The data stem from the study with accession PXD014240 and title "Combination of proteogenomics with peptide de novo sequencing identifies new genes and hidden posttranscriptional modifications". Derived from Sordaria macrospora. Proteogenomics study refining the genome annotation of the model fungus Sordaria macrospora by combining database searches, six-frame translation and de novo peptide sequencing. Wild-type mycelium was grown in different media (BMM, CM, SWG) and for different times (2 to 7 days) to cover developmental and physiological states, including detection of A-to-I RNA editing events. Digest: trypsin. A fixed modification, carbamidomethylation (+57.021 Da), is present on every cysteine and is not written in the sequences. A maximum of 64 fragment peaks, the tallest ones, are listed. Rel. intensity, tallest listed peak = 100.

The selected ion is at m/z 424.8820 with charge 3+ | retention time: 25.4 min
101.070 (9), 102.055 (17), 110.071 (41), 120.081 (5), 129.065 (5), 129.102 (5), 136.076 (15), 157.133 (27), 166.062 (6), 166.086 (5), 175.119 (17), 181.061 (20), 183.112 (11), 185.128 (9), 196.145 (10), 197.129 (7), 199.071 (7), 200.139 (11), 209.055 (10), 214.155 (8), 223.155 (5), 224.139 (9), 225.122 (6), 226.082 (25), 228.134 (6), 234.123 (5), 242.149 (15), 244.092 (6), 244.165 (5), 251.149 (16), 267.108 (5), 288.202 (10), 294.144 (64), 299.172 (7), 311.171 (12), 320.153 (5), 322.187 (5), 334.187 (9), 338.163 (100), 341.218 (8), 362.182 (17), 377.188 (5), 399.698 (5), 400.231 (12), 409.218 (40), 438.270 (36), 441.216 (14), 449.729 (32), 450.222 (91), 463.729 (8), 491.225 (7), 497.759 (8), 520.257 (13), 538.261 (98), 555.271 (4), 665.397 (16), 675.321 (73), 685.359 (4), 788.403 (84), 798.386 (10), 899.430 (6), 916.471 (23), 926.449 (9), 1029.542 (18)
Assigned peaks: 101.070 imm. Q, 102.055 a1, 110.071 imm. H, 120.081 imm. F, 175.119 y1, 200.139 internal NI-CO, 214.155 internal IQ-CO, 223.155 internal LH-CO, 226.082 b2-H2O, 228.134 internal NI, 242.149 internal IQ, 244.092 b2, 251.149 internal LH, 267.108 internal HE, 322.187 y2, 338.163 y5++, 409.218 y3, 449.729 y7-H2O++, 450.222 y7-NH3++, 538.261 y4, 675.321 y5, 788.403 y6, 899.430 y7-NH3, 1029.542 y8
Sequence: ENIQLHESFR 99%
PTMs: none
Formula: C55H85N17O18
Monoisotopic mass: 1271.6258 Da
Mass error: -1.3 ppm
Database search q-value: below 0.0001
Species: Sordaria macrospora
Precursor neutral mass: 1271.624 Da
Stretches of unproven order: E1-N2, I3-Q4
Another precursor seems to contribute: AINLPPPK [z=2] - 185.128 b2, 244.165 y2, 299.172 b3, 341.218 y3, 438.270 y4, 665.397 y6